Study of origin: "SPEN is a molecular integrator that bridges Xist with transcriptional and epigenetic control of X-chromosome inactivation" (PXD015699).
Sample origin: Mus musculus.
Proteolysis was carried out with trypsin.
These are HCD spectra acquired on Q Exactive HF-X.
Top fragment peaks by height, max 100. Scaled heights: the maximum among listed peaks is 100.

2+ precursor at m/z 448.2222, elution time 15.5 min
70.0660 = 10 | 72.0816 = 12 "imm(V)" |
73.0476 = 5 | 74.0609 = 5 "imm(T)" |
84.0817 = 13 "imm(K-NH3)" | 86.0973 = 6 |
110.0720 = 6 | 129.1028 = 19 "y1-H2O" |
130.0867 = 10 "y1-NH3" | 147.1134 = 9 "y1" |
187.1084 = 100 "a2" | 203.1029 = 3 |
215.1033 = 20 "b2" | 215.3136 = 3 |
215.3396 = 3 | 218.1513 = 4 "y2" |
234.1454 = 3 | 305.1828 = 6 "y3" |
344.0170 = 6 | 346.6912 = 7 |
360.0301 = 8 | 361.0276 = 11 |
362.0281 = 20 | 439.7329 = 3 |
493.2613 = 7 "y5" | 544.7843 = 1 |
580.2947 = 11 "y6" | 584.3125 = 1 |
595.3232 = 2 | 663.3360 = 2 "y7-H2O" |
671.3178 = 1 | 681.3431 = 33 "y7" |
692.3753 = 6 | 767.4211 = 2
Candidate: DVTSSTSAK
Assignment confidence: secure
PTMs: none; Elemental formula: C35H62N10O17; Monoisotopic mass: 894.4294 Da; Precursor error: +0.5 ppm; Cleavages seen: 6 of 8; Organism: Mus musculus; Measured neutral mass: 894.430 Da; Order not fixed by the main ion series: D1-V2, S5-T6